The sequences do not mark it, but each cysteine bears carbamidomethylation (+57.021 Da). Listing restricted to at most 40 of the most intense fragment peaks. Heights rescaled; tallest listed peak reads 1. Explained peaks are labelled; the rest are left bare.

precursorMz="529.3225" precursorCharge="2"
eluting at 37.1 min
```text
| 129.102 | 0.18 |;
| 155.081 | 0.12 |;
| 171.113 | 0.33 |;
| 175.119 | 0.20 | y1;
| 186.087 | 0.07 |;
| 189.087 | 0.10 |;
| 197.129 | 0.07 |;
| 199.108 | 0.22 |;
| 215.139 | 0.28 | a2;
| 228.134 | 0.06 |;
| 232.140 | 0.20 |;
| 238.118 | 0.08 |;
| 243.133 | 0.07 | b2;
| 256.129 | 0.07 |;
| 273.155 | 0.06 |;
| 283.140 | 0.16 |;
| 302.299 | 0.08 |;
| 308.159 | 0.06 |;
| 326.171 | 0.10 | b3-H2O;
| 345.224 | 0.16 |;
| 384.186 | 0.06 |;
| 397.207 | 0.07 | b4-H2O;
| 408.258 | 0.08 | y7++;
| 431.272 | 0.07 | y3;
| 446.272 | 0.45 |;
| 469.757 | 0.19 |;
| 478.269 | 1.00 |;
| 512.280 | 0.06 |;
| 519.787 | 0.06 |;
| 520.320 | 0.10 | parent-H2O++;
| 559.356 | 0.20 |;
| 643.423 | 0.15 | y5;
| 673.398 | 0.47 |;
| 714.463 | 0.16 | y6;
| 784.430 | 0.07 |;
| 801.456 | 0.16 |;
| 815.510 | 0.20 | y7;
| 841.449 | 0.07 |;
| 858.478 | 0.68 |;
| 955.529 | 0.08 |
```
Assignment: ELTALVQKR - firm, 99%
Mods: none
Chemical formula: C46H84N14O14
Calculated mass: 1056.6291 Da
Precursor error: +1.2 ppm
Explained intensity: 21%
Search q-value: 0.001
Measured neutral mass: 1056.630 Da
Probably mixed in: TPGQNLTLGR [z=2] - 199.11 b2, 232.14 y2, 256.13 b3, 345.22 y3, 384.19 b4, 446.27 y4, 559.36 y5, 673.40 y6, 801.46 y7, 858.48 y8, 955.53 y9

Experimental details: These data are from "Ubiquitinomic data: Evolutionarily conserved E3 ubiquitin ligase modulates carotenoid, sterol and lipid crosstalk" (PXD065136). Source species: Phaffia rhodozyma. Conditions of this sample: strain: CBS 6938; material: cells; time: 12 h culture; extract: K-ε-GG ubiquitin remnant peptide enrichment. Proteolysis was carried out with trypsin. MS/MS on Q Exactive HF-X, fragmentation by HCD.